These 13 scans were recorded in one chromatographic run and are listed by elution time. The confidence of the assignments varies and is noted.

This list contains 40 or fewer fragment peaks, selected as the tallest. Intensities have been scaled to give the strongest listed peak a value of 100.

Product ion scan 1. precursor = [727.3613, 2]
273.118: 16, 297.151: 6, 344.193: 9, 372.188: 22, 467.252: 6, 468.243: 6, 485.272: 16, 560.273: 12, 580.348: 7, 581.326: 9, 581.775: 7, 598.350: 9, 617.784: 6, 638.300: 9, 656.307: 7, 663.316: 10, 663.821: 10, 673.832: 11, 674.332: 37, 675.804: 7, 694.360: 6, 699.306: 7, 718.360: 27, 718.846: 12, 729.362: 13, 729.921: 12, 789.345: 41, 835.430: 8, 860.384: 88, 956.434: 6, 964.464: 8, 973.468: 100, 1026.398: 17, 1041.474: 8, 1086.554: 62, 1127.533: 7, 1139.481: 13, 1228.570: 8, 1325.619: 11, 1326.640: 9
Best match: KPTYESYELPAR - probable, 90%
Molecular formula: C66H100N16O21
Labelled peaks: 835.430 [y7], 964.464 [y8], 1127.533 [y9], 1228.570 [y10], 1325.619 [y11], 663.316 [y11^2+], 718.360 [precursor-H2O^2+], 718.846 [precursor-NH3^2+], 663.821 [y11^2+ isotope]

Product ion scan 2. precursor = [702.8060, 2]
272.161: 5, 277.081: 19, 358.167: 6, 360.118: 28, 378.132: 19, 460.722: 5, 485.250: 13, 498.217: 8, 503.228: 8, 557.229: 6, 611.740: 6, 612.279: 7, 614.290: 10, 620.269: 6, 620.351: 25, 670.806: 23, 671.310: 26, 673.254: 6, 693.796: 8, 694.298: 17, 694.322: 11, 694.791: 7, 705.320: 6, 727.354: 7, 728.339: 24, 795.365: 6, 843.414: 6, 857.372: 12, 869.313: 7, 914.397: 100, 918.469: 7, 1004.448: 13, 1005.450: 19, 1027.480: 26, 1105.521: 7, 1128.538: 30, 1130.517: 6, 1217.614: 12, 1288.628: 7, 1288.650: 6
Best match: M[+15.9949]ETLGENEYFR - secure, 99%
Molecular formula: C60H89N15O22S
Labelled peaks: 485.250 [y3], 614.290 [y4], 728.339 [y5], 857.372 [y6], 914.397 [y7], 1027.480 [y8], 1128.538 [y9], 277.081 [b2], 378.132 [b3], 360.118 [b3-H2O], 670.806 [precursor-CH4SO^2+], 693.796 [precursor-H2O^2+], 694.298 [precursor-NH3^2+], 272.161 [int. TLG], 671.310 [precursor-CH4SO^2+ isotope]

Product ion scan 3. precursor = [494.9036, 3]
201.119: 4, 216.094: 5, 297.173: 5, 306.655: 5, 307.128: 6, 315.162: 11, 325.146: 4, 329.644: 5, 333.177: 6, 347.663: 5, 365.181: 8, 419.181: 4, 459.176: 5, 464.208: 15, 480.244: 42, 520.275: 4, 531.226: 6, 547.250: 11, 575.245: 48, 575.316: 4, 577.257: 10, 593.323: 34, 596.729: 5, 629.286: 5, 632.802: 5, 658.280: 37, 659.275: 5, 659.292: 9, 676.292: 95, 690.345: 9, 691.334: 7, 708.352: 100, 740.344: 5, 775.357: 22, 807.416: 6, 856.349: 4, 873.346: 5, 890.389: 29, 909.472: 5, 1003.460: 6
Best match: LATC[+57.0215]ETVDFWLK - uncertain, 50%
Labelled peaks: 297.173 [y4^2+], 575.245 [b5], 676.292 [b6], 775.357 [b7], 890.389 [b8], 691.334 [y5-NH3], 658.280 [b6-H2O], 547.250 [a5]

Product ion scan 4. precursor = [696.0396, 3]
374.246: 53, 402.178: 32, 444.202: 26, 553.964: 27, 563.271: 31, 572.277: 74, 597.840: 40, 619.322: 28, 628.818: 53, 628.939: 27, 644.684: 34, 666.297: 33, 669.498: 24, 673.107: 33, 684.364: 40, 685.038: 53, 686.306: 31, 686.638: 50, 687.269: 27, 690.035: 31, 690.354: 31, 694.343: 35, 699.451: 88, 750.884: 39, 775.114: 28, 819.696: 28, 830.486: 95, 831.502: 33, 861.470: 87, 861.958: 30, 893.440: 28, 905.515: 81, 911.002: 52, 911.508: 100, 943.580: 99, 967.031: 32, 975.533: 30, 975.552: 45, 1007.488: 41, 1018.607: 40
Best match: HQVIIGDENHLMLIINAR - probable, 90%
Molecular formula: C91H152N28O26S
Labelled peaks: 699.451 [y6], 830.486 [y7], 943.580 [y8], 597.840 [y10^2+], 861.470 [y15^2+], 911.002 [y16^2+], 572.277 [b10^2+], 628.818 [b11^2+], 694.343 [b12^2+], 750.884 [b13^2+], 563.271 [b10-H2O^2+], 690.035 [precursor-H2O^3+], 911.508 [y16^2+ isotope]

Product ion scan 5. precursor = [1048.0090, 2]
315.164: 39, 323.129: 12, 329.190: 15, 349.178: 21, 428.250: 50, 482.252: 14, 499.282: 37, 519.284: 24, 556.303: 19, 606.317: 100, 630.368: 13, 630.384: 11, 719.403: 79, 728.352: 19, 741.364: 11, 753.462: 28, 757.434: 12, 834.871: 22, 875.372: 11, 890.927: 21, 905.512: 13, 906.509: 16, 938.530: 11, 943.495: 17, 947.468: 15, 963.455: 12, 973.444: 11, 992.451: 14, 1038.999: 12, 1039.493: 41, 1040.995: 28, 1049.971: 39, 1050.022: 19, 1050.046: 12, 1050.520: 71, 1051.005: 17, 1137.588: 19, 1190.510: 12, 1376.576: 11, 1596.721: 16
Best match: NSLLAGGDDDTMSVISGISSR - secure, 99%
Molecular formula: C84H143N25O35S
Labelled peaks: 349.178 [y3], 519.284 [y5], 606.317 [y6], 719.403 [y7], 905.512 [y9], 1137.588 [y11], 1596.721 [y16], 890.927 [y18^2+], 947.468 [y19^2+], 315.164 [b3], 428.250 [b4], 499.282 [b5], 556.303 [b6], 728.352 [b8], 1190.510 [b12], 1376.576 [b14], 482.252 [b5-NH3], 1038.999 [precursor-H2O^2+], 1039.493 [precursor-NH3^2+]

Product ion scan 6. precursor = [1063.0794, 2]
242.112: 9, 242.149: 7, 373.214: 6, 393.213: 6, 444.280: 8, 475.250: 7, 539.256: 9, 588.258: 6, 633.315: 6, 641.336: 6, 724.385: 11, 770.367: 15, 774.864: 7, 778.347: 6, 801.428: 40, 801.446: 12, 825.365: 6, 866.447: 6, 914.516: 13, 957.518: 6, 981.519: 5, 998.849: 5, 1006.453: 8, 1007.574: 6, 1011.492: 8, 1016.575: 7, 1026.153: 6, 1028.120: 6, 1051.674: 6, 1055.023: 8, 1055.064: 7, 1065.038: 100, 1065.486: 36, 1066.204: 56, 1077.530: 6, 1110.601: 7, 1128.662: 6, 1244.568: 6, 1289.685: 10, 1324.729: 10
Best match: IVGQADGELNITLPEEVTVK - probable, 90%
Molecular formula: C93H157N23O33
Labelled peaks: 801.428 [y7], 914.516 [y8], 1128.662 [y10], 641.336 [b7], 770.367 [b8], 1324.729 [b13]

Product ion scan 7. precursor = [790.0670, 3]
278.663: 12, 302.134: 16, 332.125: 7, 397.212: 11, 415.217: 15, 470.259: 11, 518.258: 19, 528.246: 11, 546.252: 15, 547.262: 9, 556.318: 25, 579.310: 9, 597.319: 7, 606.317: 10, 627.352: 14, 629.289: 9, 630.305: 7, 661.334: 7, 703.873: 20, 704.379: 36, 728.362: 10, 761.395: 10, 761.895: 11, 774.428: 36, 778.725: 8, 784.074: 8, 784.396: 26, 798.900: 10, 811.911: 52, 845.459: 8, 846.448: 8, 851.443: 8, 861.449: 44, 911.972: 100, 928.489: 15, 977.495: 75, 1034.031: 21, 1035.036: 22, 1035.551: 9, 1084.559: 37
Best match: AETLMTVTDPVHDIAFAPNLGR - secure, 99%
Molecular formula: C104H166N28O33S
Labelled peaks: 556.318 [y5], 278.663 [y5^2+], 627.352 [y6], 774.428 [y7], 845.459 [y8], 703.873 [y13^2+], 761.395 [y14^2+], 811.911 [y15^2+], 861.449 [y16^2+], 911.972 [y17^2+], 977.495 [y18^2+], 1034.031 [y19^2+], 1084.559 [y20^2+], 302.134 [b3], 415.217 [b4], 546.252 [b5], 397.212 [b4-H2O], 528.246 [b5-H2O], 629.289 [b6-H2O], 728.362 [b7-H2O], 518.258 [a5], 784.074 [precursor-H2O^3+], 784.396 [precursor-NH3^3+], 761.895 [y14^2+ isotope]

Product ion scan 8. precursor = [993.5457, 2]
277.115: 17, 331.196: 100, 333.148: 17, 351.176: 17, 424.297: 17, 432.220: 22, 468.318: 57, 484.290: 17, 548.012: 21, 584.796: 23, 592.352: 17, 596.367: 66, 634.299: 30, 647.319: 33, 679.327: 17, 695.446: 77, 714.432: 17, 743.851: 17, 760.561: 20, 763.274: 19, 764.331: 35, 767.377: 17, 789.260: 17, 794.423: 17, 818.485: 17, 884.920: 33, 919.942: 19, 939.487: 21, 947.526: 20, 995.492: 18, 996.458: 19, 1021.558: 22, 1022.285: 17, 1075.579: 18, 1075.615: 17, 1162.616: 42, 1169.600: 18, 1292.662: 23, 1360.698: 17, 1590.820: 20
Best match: AVLLAQVESQENIFLPSK - probable, 90%
Molecular formula: C90H148N22O28
Labelled peaks: 331.196 [y3], 818.485 [y7], 947.526 [y8], 1075.579 [y9], 1162.616 [y10], 468.318 [b5], 596.367 [b6], 695.446 [b7], 1021.558 [b10-H2O]

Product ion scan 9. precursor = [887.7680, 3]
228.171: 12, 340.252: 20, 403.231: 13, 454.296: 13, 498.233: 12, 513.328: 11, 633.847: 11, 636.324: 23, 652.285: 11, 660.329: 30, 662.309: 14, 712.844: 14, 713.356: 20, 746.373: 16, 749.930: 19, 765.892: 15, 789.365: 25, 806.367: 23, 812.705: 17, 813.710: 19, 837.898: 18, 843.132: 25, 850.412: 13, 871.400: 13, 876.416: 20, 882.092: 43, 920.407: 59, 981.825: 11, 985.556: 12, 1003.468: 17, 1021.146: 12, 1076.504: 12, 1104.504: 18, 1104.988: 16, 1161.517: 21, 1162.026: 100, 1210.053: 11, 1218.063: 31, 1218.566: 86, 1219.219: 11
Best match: LLLNGFDDVHFLGSNVMEEQDLR - probable, 90%
Molecular formula: C117H181N31O38S
Labelled peaks: 403.231 [y3], 660.329 [y5], 789.365 [y6], 920.407 [y7], 837.898 [y14^2+], 1104.504 [y19^2+], 1161.517 [y20^2+], 1218.063 [y21^2+], 454.296 [b4], 636.324 [b11^2+], 882.092 [precursor-NH3^3+], 1218.566 [y21^2+ isotope]

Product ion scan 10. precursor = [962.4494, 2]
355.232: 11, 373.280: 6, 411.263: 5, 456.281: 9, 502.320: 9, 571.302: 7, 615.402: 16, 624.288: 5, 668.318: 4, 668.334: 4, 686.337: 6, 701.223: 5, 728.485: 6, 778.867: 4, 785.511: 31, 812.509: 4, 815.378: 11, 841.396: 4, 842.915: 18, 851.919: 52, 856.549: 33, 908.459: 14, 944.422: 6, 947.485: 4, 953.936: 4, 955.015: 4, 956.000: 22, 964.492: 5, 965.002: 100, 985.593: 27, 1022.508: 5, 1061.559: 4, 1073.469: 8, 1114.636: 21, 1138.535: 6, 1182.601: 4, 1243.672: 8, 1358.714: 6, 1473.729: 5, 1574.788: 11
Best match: LMFTMYDLDENGFLSK - uncertain, 60%
Labelled peaks: 1022.508 [y9], 624.288 [b5], 953.936 [precursor-NH3^2+]

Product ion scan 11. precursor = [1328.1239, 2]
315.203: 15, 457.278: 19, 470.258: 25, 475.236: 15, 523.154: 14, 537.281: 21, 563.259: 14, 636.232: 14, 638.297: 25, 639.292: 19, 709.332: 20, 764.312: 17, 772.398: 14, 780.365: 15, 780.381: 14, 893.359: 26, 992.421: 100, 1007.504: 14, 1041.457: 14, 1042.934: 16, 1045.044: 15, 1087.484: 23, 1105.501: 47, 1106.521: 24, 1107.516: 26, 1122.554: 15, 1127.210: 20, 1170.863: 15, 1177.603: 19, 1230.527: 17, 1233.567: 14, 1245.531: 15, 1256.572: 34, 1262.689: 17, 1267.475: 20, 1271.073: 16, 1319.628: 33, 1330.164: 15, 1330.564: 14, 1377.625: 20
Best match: DDYELQEVIGSGATAVVQAAYC[+57.0215]APK - secure, 99%
Molecular formula: C115H179N29O41S
Labelled peaks: 315.203 [y3], 475.236 [y4], 638.297 [y5], 709.332 [y6], 780.365 [y7], 1007.504 [y9], 1177.603 [y11], 764.312 [b6], 893.359 [b7], 992.421 [b8], 1105.501 [b9], 1377.625 [b13], 1122.554 [y22-H2O^2+], 1087.484 [b9-H2O], 1319.628 [precursor-NH3^2+]

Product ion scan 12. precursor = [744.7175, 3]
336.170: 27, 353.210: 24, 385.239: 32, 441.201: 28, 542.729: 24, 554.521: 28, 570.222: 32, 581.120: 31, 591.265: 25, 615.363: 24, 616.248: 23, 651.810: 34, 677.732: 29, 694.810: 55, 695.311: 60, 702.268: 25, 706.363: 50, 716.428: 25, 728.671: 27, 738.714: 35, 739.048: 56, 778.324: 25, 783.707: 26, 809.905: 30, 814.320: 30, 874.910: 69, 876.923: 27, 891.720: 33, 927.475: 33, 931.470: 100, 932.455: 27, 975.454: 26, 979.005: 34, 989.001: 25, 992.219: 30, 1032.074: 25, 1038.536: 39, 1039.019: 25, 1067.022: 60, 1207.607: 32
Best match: VGTLIMC[+57.0215]LHDVSDFLLEAAK - probable, 90%
Molecular formula: C99H162N24O30S2
Labelled peaks: 1207.607 [y11], 874.910 [y15^2+], 931.470 [y16^2+], 1038.536 [y18^2+], 1067.022 [y19^2+], 615.363 [b6], 979.005 [y17-H2O^2+], 738.714 [precursor-H2O^3+], 739.048 [precursor-NH3^3+]

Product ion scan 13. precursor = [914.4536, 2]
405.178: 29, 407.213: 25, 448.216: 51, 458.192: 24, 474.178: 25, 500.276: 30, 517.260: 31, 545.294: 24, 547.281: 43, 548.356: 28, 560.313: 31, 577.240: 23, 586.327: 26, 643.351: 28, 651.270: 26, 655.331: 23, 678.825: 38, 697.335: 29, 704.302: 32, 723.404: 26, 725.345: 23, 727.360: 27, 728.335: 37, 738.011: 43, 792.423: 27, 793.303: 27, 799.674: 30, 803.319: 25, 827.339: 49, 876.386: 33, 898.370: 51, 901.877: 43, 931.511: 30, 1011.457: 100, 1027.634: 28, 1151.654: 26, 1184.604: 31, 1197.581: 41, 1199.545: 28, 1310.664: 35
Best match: FAADIISVLAM[+15.9949]TMSGER - uncertain, 45%; or FAADIISVLAMTM[+15.9949]SGER - uncertain, 45%
Labelled peaks, taking the likeliest candidate: 448.216 [y4], 827.339 [y7], 898.370 [y8], 1011.457 [y9], 1197.581 [y11], 1310.664 [y12], 405.178 [b4]

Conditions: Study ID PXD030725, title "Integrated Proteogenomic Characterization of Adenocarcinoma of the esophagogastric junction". Source species: Homo sapiens. Digestion: trypsin. MS used: autoflex.